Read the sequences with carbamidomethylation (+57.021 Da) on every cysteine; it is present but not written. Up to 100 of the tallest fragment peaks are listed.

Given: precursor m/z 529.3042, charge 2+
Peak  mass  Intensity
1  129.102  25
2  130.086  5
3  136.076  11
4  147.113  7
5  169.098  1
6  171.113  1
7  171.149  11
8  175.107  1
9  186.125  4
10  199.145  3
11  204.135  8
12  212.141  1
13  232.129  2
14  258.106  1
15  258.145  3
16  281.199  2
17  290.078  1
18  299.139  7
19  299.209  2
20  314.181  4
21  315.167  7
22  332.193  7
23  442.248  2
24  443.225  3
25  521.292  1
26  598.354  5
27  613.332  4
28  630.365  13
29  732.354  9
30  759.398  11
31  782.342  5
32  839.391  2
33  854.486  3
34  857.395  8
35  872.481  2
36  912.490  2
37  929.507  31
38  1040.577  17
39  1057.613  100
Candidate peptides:
1. KGIEGIQQGK - 99%
Modified residues: none
Calculated monoisotopic mass: 1056.5928 Da
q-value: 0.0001
Source protein: Claudin-like apicomplexan microneme protein, putative (PF3D7_1030200, Q8IJA3)
Residues: 95-104
Organism: Plasmodium falciparum
Stretches of unproven order: G5-I6
Assignments: {"129.102": "y1-H2O", "130.086": "y1-NH3", "147.113": "y1", "169.098": "b2-NH3", "186.125": "b2", "204.135": "y2", "281.199": "b3-H2O", "299.209": "b3", "314.181": "y3-H2O", "315.167": "y3-NH3", "332.193": "y3", "443.225": "y4-NH3", "598.354": "b6", "613.332": "y6-NH3", "630.365": "y6", "759.398": "y7", "854.486": "b8", "872.481": "y8", "912.490": "y9-NH3", "929.507": "y9"}

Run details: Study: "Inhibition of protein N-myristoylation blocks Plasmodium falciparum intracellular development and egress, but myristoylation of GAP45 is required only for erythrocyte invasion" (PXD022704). This one is from Plasmodium falciparum 3D7. The sample: strain: 3D7; material: schizont-stage parasites (saponin-lysed infected erythrocytes); treatment: vehicle (DMSO); time: 11 hours labelling, 34 to 45 hours post-invasion; medium: RPMI 1640 with Albumax II; extract: YnMyr-labelled proteins, neutravidin enriched. Digestion: trypsin. Source instrument: Q Exactive.